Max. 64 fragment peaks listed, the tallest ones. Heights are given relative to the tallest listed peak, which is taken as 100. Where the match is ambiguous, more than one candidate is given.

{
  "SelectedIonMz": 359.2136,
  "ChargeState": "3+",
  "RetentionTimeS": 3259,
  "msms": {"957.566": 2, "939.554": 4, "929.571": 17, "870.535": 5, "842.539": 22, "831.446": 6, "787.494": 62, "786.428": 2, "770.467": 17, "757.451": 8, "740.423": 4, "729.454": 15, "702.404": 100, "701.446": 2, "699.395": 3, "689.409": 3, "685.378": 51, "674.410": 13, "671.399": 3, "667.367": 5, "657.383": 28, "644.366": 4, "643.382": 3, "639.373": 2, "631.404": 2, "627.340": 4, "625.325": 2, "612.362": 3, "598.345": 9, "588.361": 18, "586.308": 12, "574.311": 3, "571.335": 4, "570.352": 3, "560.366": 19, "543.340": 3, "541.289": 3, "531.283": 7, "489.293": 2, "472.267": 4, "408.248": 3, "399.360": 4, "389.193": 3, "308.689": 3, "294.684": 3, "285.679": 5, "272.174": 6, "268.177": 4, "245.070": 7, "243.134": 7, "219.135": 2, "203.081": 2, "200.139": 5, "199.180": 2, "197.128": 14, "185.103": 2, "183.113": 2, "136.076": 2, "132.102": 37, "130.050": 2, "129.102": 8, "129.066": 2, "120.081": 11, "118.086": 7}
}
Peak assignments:
mz,ion
132.102,y1+ +I
644.366,y6+
489.293,b4+
588.361,b5+ +V
294.684,b5++
702.404,b6+ +N
408.248,b7++ +I
243.134,y2-H2O+
627.340,y6-NH3+
268.177,b2-NH3+
472.267,b4-NH3+
570.352,b5-H2O+
571.335,b5-NH3+
285.679,b5-H2O++
685.378,b6-NH3+
560.366,a5+
674.410,a6+
120.081,imm(F)
Best hit: KRFGVNIEI
P(correct): 0.99
Modified residues: none | Formula: C49H82N14O13 | Share of listed intensity explained: 47% | Cleavages seen: 6 of 8 | From protein: E3 ubiquitin-protein ligase DTX3L (DTX3L, Q8TDB6) | Protein positions: 259-267 | Neutral mass: 1074.619 Da

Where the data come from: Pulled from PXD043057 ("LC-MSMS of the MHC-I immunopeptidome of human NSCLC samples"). Sample from Homo sapiens. Recorded for this sample: material: lung tumor tissue; clinical group: non-small cell lung carcinoma; extract: MHC class I immunoprecipitation (W6/32), eluted peptides. No protease was used to prepare these peptides. Acquisition instrument: orbitrap.